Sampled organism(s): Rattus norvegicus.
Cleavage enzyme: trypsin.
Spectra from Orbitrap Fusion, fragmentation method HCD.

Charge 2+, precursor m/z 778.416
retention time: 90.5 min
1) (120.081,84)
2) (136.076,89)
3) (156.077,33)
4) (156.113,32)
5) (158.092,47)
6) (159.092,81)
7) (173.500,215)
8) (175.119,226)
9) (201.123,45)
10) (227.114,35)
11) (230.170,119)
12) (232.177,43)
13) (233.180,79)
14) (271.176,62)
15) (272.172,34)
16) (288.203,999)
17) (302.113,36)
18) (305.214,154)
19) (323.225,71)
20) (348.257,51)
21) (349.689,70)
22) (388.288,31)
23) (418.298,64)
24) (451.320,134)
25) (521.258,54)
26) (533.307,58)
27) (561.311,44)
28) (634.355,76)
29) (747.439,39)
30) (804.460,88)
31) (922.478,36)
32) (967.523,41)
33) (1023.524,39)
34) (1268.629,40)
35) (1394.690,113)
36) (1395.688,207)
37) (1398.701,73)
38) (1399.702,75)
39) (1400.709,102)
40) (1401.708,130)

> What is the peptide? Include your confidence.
{"[+304.2071]-PMTLGYWDIR": "99%"}

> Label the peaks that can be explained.
175.12 is y1 | 288.20 is y2 | 922.48 is y7 | 1023.52 is y8 | 533.31 is b2 | 634.36 is b3 | 747.44 is b4 | 804.46 is b5 | 967.52 is b6 | 1268.63 is b8 | 158.09 is y1-17 | 271.18 is y2-17 | 302.11 is int. WD | 136.08 is Y immonium | 159.09 is W immonium | 305.21 is intact tag